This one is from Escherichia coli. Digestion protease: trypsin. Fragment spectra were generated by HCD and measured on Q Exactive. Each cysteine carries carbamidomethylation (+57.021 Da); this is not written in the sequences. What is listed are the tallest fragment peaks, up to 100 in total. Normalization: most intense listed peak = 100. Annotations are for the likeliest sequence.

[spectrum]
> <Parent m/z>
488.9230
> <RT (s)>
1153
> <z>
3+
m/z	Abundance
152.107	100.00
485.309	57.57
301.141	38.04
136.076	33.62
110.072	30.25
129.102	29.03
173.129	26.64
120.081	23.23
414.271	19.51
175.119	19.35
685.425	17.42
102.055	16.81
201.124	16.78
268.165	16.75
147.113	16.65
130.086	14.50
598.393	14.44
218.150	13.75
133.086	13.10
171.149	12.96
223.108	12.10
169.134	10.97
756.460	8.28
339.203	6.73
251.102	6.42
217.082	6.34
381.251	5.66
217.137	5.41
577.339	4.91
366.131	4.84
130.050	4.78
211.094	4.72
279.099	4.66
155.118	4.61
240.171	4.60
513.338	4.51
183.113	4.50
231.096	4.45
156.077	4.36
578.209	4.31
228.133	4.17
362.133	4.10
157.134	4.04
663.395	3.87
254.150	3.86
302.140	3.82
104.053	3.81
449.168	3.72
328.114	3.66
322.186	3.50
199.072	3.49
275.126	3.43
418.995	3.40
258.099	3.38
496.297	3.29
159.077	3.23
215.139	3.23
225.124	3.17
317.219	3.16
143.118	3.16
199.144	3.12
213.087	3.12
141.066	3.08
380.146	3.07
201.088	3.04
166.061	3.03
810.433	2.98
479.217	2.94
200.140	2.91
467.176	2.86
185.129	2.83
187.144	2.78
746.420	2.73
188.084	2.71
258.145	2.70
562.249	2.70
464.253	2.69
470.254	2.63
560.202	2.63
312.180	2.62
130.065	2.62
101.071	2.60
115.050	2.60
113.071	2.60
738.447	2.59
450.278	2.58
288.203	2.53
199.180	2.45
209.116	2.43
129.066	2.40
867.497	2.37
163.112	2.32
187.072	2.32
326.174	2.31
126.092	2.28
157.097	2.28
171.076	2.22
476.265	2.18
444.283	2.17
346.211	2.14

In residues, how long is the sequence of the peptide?
13 residues.

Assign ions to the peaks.
mz,ion
147.113,y1
218.150,y2
414.271,y3
485.309,y4
598.393,y5
685.425,y6
756.460,y7
201.124,b2
479.217,b4
129.102,y1-H2O
130.086,y1-NH3
200.140,y2-H2O
738.447,y7-H2O
867.497,y8-H2O
183.113,b2-H2O
562.249,b5-H2O
173.129,a2
339.203,int. AK[+68.0262]A
362.133,int. YDT-H2O
366.131,int. SYD
380.146,int. YDT
381.251,int. IAK[+68.0262]
467.176,int. SYDT
102.055,E immonium
136.076,Y immonium

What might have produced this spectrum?
LSYDTEASIAK[+68.0262]AK
Est. probability: 0.99

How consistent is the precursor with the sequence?
Error in ppm: -2.5 (calculated m/z 488.9242).

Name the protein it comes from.
Transaldolase B (talB, P0A871), residues 101 to 113.